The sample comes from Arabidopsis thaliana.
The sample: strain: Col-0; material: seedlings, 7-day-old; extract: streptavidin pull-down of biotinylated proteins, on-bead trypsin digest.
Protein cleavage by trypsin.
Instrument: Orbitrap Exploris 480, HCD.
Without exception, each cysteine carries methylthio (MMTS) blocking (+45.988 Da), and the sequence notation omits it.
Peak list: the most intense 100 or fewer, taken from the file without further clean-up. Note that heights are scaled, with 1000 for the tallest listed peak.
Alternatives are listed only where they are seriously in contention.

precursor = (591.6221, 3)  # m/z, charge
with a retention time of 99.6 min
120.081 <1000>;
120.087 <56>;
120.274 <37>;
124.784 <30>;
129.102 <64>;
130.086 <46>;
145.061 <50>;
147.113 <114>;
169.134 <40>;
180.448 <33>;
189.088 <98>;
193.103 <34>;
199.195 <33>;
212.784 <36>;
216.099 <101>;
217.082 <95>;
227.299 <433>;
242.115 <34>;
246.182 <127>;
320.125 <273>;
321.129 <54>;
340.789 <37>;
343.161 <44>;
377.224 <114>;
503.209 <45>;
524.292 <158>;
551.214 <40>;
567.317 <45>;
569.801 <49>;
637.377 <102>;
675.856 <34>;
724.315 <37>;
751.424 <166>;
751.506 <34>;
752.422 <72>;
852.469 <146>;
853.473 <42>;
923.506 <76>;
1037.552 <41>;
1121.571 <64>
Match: DGFVSETNATNIFMVK, probability 0.99
Molecular formula: C78H121N19O26S
Theoretical neutral mass: 1771.8451 Da
Precursor mass error: -0.3 ppm
Intensity explained: 74%
Bond coverage: 11 of 15
Measured neutral mass: 1771.844 Da
Annotated peaks: 120.081 imm(F), 320.125 b3, 751.424 y6, 524.292 y4, 852.469 y7, 246.182 y2, 147.113 y1, 377.224 y3, 637.377 y5, 216.099 internal TN, 189.088 internal SE-CO, 217.082 internal SE, 923.506 y8, 752.422 y6 M+1, 129.102 y1-H2O, 1121.571 y10-NH3, 321.129 b3 M+1, 145.061 a2, 569.801 y10++, 130.086 y1-NH3, 853.473 y7 M+1, 1037.552 y9